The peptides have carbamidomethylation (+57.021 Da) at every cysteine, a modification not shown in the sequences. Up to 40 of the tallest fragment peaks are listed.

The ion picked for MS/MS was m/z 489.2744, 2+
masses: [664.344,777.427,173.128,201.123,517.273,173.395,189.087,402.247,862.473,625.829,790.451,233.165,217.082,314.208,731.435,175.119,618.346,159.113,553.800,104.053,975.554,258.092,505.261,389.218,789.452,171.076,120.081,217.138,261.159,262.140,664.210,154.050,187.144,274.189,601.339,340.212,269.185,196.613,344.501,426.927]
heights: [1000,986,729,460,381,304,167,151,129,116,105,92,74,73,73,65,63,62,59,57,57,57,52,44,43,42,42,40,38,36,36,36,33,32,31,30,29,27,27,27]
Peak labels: 120.081 = immonium F, 173.128 = a2, 175.119 = y1, 201.123 = b2, 233.165 = internal LF-28, 261.159 = internal LF, 274.189 = y2, 314.208 = b3, 389.218 = y6^2+, 402.247 = y3, 517.273 = y4, 664.344 = y5, 777.427 = y6
Peptide: SLLFDQVR
Estimated probability: 0.99
Modifications: none
Elemental formula: C44H72N12O13
Monoisotopic mass: 976.5342 Da
Explained intensity: 69%
Backbone bonds with an ion: 6 of 7
From protein: Cysteine--tRNA ligase (cysS2, A0A0D8FT03)
Organism: Ferrimicrobium acidiphilum
Precursor neutral mass: 976.534 Da
Cleavage: one end was not made by the enzyme
Residues the ladder does not order: S1-L2

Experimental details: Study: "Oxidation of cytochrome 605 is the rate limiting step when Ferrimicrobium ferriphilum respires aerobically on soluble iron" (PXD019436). The sample was obtained from Ferrimicrobium acidiphilum DSM 19497. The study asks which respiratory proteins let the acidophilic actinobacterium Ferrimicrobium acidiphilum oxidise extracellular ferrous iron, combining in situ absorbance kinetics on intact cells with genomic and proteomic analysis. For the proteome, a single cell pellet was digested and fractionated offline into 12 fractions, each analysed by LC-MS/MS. Recorded for this sample: run type: fraction series; strain: DSM 19497; material: cells; fraction: basic reverse phase fraction 10. Enzyme: trypsin. The fragmentation method was HCD, and the measurements were made on Orbitrap Fusion.